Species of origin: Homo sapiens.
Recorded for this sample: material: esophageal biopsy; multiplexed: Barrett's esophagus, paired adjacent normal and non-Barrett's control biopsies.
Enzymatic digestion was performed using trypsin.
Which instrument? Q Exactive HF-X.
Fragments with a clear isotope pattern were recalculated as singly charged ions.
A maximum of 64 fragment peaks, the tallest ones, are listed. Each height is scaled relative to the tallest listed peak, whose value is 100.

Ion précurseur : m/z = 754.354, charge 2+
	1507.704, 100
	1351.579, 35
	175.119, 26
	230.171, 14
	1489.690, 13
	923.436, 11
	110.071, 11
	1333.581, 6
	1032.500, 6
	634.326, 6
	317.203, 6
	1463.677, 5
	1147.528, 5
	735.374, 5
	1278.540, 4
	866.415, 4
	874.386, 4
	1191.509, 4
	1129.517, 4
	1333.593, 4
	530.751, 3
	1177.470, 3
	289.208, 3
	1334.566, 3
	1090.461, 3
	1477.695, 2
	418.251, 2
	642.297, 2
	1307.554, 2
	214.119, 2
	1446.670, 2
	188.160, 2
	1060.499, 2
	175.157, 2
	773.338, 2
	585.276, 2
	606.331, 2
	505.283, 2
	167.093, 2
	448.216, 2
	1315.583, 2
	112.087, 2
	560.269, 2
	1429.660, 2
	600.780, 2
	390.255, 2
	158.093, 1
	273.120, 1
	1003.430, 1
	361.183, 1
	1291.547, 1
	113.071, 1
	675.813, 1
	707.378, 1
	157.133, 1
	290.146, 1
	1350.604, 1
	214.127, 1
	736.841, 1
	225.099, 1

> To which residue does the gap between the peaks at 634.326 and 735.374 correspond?
For a gap of 101.048, the match is threonine (T), with residue mass 101.048.

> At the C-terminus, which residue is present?
Arginine, R.

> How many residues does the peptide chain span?
Peptide length = 12 residues.

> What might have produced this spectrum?
[TMT6plex]-STSETMGHSADR (prob. 0.99)

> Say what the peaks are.
110.071 → immonium H
112.087 → immonium R-NH3
158.093 → y1-NH3+
175.119 → y1+
230.171 → tag ion
273.120 → y2-NH3+
289.208 → a1+
290.146 → y2+
317.203 → b1+
361.183 → y3+
390.255 → a2+
418.251 → b2+
448.216 → y4+
505.283 → b3+
530.751 → b8++
585.276 → y5+
600.780 → b10-H2O++
606.331 → a4+
634.326 → b4+
642.297 → y6+
707.378 → a5+
735.374 → b5+
773.338 → y7+
866.415 → b6+
874.386 → y8+
923.436 → b7+
1003.430 → y9+
1032.500 → a8+
1060.499 → b8+
1090.461 → y10+
1129.517 → b9-H2O+
1147.528 → b9+
1191.509 → y11+
1315.583 → b11-H2O+
1333.593 → b11+
1507.704 → precursor+

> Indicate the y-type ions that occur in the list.
y1, y2, y3, y4, y5, y6, y7, y8, y9, y10 and y11.